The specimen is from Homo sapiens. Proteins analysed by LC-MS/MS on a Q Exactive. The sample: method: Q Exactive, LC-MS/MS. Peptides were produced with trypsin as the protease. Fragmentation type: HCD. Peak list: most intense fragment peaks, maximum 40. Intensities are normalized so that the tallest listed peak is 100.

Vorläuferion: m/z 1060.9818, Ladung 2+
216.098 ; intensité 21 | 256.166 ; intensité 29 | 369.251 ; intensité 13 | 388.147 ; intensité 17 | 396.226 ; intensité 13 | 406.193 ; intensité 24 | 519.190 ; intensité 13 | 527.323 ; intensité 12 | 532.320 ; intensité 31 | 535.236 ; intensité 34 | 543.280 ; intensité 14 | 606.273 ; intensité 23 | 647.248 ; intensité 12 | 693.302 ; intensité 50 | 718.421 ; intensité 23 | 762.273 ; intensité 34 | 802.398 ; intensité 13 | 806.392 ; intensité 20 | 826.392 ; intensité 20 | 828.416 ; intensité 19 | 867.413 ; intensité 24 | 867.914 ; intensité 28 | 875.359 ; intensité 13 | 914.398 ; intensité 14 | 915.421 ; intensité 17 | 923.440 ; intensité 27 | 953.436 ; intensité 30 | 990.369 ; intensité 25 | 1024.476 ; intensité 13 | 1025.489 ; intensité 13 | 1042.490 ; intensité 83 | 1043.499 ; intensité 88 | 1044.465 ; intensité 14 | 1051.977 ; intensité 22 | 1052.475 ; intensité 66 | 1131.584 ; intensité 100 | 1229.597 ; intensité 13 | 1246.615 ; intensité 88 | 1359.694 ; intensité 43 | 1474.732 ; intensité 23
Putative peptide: SQGDMQDLN[Deamidated]GNNQSVTRQK - almost certain
Chemical formula: C82H137N29O35S; Calculated mass: 2119.9553 Da; Intensity explained: 53%; Cleavages seen: 9 of 18; Protein: Signal transducer and activator of transcription 3 (STAT3, P40763); Position in protein: 181-199; Measured neutral mass: 2119.949 Da; Order taken from the database: S1-Q2, G3-D4, G10-Q13, S14-V15, T16-K19
Explained peaks:
  216.098 b2
  388.147 b4
  519.190 b5
  532.320 y4
  647.248 b6
  718.421 y6
  762.273 b7
  867.413 y15^2+
  867.914 y15^2+ M+1
  875.359 b8
  953.436 y17^2+
  990.369 b9
  1051.977 precursor-18^2+
  1052.475 precursor-17^2+
  1131.584 y10
  1229.597 y11-17
  1246.615 y11
  1359.694 y12
  1474.732 y13